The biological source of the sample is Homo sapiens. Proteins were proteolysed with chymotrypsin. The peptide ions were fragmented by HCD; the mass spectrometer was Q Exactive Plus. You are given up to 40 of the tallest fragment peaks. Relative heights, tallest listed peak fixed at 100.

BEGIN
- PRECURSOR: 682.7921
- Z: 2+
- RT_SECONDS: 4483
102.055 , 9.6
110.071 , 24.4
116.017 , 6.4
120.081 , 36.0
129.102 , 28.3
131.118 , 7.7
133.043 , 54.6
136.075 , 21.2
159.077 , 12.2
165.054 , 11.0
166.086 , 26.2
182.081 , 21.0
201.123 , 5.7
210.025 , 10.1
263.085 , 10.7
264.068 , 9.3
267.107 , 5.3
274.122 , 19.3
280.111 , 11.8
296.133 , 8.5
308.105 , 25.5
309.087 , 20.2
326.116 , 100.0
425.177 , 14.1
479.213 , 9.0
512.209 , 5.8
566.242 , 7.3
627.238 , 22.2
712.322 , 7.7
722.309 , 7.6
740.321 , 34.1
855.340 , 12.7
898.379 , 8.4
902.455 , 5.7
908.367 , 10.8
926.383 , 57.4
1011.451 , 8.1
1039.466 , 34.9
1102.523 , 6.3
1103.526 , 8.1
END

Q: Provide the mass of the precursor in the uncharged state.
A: It comes to 1363.570 Da, via (m/z − 1.00728) × 2.

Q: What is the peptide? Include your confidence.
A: TGHESDIN[Deamidated]AIC[Carbamidomethyl]F
How sure: near certain, 99%

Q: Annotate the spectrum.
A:
* 102.055 = imm(E)
* 110.071 = imm(H)
* 120.081 = imm(F)
* 133.043 = imm(C(cam))
* 159.077 = b2
* 166.086 = y1
* 267.107 = HE internal
* 274.122 = IC[Carbamidomethyl] internal
* 296.133 = b3
* 308.105 = y2-H2O
* 326.116 = y2
* 425.177 = b4
* 512.209 = b5
* 627.238 = b6
* 712.322 = a7
* 722.309 = b7-H2O
* 740.321 = b7
* 855.340 = b8
* 908.367 = b9-H2O
* 926.383 = b9
* 1039.466 = b10

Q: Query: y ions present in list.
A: y1 and y2.

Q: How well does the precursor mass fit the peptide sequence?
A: Theory gives m/z 682.7930; the error is then -1.3 ppm.

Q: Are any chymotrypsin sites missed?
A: None were missed.